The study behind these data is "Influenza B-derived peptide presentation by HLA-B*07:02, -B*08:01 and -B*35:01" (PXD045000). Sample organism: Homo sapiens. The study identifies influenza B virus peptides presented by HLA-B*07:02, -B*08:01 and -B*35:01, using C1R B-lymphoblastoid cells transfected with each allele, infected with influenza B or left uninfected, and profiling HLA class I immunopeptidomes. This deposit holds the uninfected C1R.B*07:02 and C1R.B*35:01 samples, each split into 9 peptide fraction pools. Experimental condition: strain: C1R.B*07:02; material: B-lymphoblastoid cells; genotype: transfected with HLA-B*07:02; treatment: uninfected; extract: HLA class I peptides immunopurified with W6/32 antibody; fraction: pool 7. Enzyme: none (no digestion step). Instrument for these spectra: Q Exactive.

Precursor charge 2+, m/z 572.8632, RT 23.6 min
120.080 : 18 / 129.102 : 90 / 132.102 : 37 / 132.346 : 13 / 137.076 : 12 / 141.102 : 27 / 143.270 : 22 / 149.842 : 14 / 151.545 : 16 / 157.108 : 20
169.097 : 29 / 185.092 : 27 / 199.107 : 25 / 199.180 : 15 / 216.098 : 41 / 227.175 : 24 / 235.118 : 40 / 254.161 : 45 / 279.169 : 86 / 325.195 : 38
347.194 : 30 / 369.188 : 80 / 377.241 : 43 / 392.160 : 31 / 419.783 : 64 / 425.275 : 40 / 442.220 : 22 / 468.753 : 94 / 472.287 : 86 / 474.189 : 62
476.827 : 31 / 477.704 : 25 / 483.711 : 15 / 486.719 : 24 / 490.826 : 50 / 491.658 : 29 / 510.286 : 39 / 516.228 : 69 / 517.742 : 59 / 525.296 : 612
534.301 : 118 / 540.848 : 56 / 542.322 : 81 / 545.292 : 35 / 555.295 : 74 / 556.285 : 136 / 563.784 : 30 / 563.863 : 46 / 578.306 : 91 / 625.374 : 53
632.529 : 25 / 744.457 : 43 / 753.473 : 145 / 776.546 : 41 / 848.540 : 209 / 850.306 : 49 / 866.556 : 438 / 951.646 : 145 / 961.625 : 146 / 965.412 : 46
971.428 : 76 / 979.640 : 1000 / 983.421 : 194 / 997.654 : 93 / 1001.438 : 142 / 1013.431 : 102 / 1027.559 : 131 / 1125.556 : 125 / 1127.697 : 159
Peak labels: y2 +LF (279.17); y6 (776.55); b2 +RP (254.16); b3 +D (369.19); b5 +KK (625.37); b6 +K (753.47); b6 2+ (377.24); b7 +I (866.56); b8 +L (979.64); b7-H2O (848.54); b8-H2O (961.63); a8 (951.65); p-H2O 2+ (563.86); F immonium (120.08)
Rank 1: RPDKKKILF (99%)
Chemical formula: C54H93N15O12
Calculated mass: 1143.7128 Da
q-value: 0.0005
Observed mass: 1143.712 Da
Order taken from the database: R1-P2